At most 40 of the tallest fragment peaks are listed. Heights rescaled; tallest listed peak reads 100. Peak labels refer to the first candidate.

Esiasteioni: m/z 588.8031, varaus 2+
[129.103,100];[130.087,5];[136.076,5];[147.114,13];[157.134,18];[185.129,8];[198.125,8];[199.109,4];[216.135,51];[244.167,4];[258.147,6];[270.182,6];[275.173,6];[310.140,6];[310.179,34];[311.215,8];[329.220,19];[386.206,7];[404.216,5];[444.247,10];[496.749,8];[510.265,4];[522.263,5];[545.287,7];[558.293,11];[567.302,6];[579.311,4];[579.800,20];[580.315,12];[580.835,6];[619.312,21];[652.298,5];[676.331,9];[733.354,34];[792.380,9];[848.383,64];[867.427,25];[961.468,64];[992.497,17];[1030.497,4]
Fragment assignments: 147.114 [y1 +K] | 310.179 [y2 +Y] | 522.263 [y4 +PD] | 619.312 [y5 +P] | 676.331 [y6 +G] | 733.354 [y7 +G] | 848.383 [y8 +D] | 961.468 [y9 +I] | 545.287 [y10²⁺ +K] | 216.135 [b2 +SK] | 329.220 [b3 +I] | 444.247 [b4 +D] | 558.293 [b6 +GG] | 867.427 [b9 +PPD] | 1030.497 [b10 +Y] | 129.103 [y1-H2O] | 130.087 [y1-NH3] | 198.125 [b2-H2O] | 199.109 [b2-NH3] | 579.800 [parent-H2O²⁺] | 310.140 [internal-PPD] | 136.076 [Y immonium]
Peptide matches:
1. SKIDGGPPDYK: 99%
Modifications: none; Elemental formula: C52H81N13O18; Precursor error: +8.0 ppm; Intensity explained: 79%; Observed mass: 1175.592 Da; Order taken from the database: P8-D9

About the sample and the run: The sample under study is from Acididesulfobacillus acetoxydans. The sample: strain: DSM 29876; material: cells; medium: anoxic basal medium with glycerol and yeast extract; time: mid-exponential phase; treatment: sulfate as electron acceptor (20 mM sulfate). Cleaved with trypsin. MS2 spectra: HCD, acquired on Orbitrap Exploris 480.